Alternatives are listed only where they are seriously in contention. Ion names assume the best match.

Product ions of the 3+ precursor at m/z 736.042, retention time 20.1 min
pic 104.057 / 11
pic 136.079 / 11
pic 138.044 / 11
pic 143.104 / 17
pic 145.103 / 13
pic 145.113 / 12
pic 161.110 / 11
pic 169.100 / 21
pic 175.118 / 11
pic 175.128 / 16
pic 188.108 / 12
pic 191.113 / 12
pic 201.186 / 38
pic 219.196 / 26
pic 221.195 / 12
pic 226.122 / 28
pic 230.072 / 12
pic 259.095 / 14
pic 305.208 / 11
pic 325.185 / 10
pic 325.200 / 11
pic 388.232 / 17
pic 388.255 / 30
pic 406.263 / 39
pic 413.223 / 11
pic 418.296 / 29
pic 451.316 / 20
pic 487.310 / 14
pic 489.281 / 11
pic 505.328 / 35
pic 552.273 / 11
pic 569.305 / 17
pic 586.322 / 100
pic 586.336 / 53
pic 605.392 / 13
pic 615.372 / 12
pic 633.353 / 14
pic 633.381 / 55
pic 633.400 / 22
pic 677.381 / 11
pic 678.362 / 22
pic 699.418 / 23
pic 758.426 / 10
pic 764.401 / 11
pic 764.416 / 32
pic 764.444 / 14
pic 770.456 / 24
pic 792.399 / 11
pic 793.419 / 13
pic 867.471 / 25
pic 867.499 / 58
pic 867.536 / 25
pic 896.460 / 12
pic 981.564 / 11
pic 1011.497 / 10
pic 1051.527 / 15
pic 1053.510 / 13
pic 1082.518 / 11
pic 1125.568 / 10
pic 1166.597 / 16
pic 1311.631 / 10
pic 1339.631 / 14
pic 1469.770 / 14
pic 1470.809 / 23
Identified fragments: 175.118 y1, 489.281 y4, 586.336 y5, 699.418 y6, 770.456 y7, 867.499 y8, 981.564 y9, 406.263 b1, 505.328 b2, 633.381 b3, 764.416 b4, 1339.631 b10, 569.305 y5-NH3, 487.310 b2-H2O, 615.372 b3-H2O, 605.392 a3, 1311.631 a10, 325.185 int PQV
Best hit: [iTRAQ8plex]-TVQMMN[Deamidated]AGSNPALPQVSR
Confidence in the match: 0.55
Lower-ranked matches: [iTRAQ8plex]-TVQMMNAGSN[Deamidated]PALPQVSR [0.10]
Observed mass: 2205.104 Da

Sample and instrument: Organism: Arachis hypogaea. Experimental condition: run type: fraction series; material: shell; extract: high-pH reversed-phase peptide fraction; itraq channels: mixed treatment conditions. Digestion was done with trypsin. Measurements were performed with TripleTOF 5600 as the instrument.